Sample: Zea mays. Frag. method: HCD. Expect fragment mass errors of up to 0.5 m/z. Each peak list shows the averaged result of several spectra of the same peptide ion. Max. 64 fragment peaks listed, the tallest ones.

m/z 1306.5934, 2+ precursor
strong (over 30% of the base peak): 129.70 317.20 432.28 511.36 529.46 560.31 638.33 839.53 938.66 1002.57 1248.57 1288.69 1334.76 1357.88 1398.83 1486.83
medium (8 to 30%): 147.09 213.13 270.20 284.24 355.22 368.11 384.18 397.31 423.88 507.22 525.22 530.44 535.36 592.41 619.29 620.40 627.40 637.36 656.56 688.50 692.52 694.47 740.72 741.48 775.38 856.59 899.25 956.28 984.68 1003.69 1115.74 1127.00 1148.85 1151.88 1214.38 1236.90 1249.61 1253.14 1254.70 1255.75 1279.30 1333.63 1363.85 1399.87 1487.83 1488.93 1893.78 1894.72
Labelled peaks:
  529.46 y5
  432.28 y4
  1398.83 y11
  638.33 b7-NH3
  1002.57 y8
  511.36 y5-H2O
  317.20 y3
  839.53 y7
  627.40 a7
  692.52 y6
  525.22 b6-NH3
  1214.38 b13
  1003.69 y8 isotope
  984.68 y8-H2O
  147.09 y1
  530.44 y5 isotope
  1115.74 y9
  637.36 b7-H2O
  694.47 b8-H2O
  270.20 b3
  1399.87 y11 isotope
Sequence: GPDGNTIGPSM(ox)GNPWIYM(ox)YPN(deam)GLK
Estimated confidence: high
Modified residues: oxidation on M11, oxidation on M18 and deamidation on N21
Formula: C116H170N28O37S2
Calculated mass: 2611.1723 Da
Share of listed intensity explained: 38%
Bond coverage: 10 of 23